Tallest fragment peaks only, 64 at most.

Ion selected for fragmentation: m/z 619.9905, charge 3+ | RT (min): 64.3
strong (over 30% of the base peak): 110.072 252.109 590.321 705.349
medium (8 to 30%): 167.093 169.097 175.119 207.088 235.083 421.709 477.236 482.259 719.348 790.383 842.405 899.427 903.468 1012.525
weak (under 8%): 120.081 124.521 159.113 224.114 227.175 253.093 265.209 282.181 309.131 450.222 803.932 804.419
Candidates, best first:
  HNPAIE(cam)ALLHDLSSQR (0.70)
Annotation:
  110.07 imm(H)
  169.10 int PA
  175.12 y1
  224.11 a2
  227.18 int LL
  235.08 b2-NH3
  252.11 b2
  253.09 int HD
  282.18 int PAI
  421.71 y7^2+
  477.24 y4
  590.32 y5
  705.35 y6
  719.35 b6
  790.38 b7
  803.93 y14^2+
  842.41 y7
  903.47 b8

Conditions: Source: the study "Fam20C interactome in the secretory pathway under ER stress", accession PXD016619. The sample under study is from Homo sapiens. Recorded for this sample: strain: HepG2; material: cells; genotype: FLAG-tagged Fam20C overexpression; extract: anti-FLAG immunoprecipitation, in-gel digest. Peptides were generated by digestion with trypsin. MS instrument: Q Exactive | fragmentation: HCD.